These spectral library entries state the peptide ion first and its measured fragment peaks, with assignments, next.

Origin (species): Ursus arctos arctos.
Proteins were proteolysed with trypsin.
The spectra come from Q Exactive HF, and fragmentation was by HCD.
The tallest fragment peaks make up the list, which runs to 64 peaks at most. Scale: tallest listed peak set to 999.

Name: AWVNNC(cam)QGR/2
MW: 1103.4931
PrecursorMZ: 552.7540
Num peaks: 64
83.143 23
83.149 14
84.081 14
94.150 28
94.157 17
99.056 347
101.071 12 imm. Q
110.071 11
112.087 14 imm. R-NH3
129.103 22
130.065 99
132.081 239
136.075 25
158.093 16 y1-NH3
159.092 141 imm. W
169.097 14
170.060 35
175.119 57 y1
181.097 12
185.107 19
186.124 22 internal-VN-CO
187.087 539
197.092 13
209.473 22
213.103 43
214.119 41 internal-VN
229.093 16 internal-NN
230.129 532 a2
232.140 96 y2
240.135 29
241.134 26
244.165 12
258.124 896 b2
258.158 83 internal-WV-CO
286.156 22 internal-WV
289.096 17 internal-C(cam)Q
328.161 13 internal-VNN
343.171 31 y3-NH3
357.190 24 b3
357.636 14
360.199 77 y3
366.147 18 y6-NH3++
374.660 13 y6++
389.124 18 internal-NNC(cam)
415.683 13 y7-NH3++
488.193 13 internal-VNNC(cam)
503.207 26 y4-NH3
508.723 22 y8-NH3++
520.230 129 y4
600.220 19
617.244 55 y5-NH3
634.272 263 y5
644.261 14
677.420 12
714.263 31
731.290 143 y6-NH3
748.316 957 y6
759.283 69
802.330 17
813.333 14
829.368 13
830.357 119 y7-NH3
847.384 999 y7
858.353 46
Estimated probability: 99%